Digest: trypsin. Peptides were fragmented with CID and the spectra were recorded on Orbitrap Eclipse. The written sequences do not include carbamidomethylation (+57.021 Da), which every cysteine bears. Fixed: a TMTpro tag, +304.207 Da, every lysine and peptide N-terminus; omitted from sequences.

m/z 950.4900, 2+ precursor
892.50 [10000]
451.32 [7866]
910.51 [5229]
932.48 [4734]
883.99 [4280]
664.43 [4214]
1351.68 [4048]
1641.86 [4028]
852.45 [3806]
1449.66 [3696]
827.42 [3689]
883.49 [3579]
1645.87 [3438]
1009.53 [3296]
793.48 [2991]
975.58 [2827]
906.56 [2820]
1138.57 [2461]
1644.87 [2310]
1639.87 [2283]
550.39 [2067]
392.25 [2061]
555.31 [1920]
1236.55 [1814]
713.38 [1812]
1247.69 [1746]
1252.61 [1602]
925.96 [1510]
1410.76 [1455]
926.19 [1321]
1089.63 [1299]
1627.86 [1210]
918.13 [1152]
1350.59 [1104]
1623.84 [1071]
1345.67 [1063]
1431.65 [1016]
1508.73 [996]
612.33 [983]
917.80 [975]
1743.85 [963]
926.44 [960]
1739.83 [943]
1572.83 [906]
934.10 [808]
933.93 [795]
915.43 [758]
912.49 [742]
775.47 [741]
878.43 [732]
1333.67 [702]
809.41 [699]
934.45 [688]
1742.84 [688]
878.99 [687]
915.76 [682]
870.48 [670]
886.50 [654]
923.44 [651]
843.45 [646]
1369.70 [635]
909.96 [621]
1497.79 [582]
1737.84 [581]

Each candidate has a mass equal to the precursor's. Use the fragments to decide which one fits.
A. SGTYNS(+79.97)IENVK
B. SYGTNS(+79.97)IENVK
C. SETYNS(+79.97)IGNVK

B.

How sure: confident
Fragment ions:
m/z 451.32: y1
m/z 550.39: y2
m/z 664.43: y3
m/z 793.48: y4
m/z 906.56: y5
m/z 1345.67: y9
m/z 1508.73: y10
m/z 392.25: b1
m/z 555.31: b2
m/z 612.33: b3
m/z 713.38: b4
m/z 827.42: b5
m/z 1236.55: b8
m/z 1350.59: b9
m/z 1449.66: b10
m/z 775.47: y4-H2O
m/z 975.58: y6-H3PO4
m/z 1089.63: y7-H3PO4
m/z 1247.69: y9-H3PO4
m/z 1410.76: y10-H3PO4
m/z 809.41: b5-H2O
m/z 1009.53: b7-H3PO4
m/z 1138.57: b8-H3PO4
m/z 1252.61: b9-H3PO4
m/z 1351.68: b10-H3PO4
m/z 1431.65: b10-H2O